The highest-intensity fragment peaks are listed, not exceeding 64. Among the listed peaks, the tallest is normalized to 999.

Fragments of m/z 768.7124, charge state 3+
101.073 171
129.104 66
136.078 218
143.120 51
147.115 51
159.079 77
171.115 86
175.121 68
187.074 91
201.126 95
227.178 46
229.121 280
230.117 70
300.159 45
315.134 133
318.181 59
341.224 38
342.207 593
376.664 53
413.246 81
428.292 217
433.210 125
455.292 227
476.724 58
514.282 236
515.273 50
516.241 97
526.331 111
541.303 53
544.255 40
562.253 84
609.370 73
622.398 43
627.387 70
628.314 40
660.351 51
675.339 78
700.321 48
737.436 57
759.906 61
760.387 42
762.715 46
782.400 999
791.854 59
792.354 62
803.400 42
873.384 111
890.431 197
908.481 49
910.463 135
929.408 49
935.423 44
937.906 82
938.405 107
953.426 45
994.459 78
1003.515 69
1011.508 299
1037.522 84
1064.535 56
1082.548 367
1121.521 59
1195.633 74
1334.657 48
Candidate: QTAM[Oxidation]QGHISPAYLSQIEN[Deamidated]GNK (confidence 95%)
Calculated mass: 2303.0852 Da
Intensity explained: 20%
Cleavages seen: 9 of 20
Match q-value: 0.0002
Protein: Helix-turn-helix transcriptional regulator (C122C_1467, A0A9Q3SU29)
Location: 24-44
Measured neutral mass: 2303.115 Da
Peaks accounted for:
147.115	y1
318.181	y3
433.210	y4
562.253	y5
675.339	y6
803.400	y7
890.431	y8
1003.515	y9
230.117	b2
129.104	y1-H2O
376.664	b7-H2O++
953.426	b9-NH3
476.724	b9-H2O++
1121.521	b11-NH3
101.073	a1
762.715	precursor-H2O+++
136.078	imm(Y)

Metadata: The sample: material: bacterial cells; medium: meat simulation medium; time: exponential growth phase. Digestion protease: trypsin. MS/MS on Q Exactive HF-X, fragmentation by HCD.